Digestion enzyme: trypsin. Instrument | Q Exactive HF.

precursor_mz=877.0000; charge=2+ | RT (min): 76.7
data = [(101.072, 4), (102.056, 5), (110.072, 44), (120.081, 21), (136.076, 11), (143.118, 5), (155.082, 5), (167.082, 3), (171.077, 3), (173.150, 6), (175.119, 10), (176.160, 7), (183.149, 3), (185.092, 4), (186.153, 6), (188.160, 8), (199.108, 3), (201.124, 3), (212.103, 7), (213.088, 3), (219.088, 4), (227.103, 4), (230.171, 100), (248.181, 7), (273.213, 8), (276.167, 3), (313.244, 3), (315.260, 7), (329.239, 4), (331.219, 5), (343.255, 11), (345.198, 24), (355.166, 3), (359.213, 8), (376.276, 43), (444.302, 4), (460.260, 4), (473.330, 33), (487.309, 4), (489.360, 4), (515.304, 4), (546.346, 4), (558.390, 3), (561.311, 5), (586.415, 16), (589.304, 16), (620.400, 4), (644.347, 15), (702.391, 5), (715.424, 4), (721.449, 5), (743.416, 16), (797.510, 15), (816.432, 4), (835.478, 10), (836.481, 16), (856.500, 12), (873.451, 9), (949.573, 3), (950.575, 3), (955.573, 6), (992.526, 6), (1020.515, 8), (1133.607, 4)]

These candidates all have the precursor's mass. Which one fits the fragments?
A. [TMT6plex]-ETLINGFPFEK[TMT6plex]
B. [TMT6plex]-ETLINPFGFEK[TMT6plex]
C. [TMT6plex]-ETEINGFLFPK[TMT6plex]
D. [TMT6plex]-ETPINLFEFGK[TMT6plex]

Selected: C, [TMT6plex]-ETEINGFLFPK[TMT6plex].

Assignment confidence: 99%
Fragment assignments: tag ion (230.171) | y(1) (376.276) | y(2) (473.330) | imm F (120.081) | b(3) (589.304) | b(6) (873.451) | b(1) (359.213) | b(7) (1020.515) | a(7) (992.526) | a(3) (561.311) | b(4) (702.391) | a(1) (331.219) | imm E (102.056) | y(3) (620.400) | b(5) (816.432) | b(8) (1133.607) | b(2) (460.260)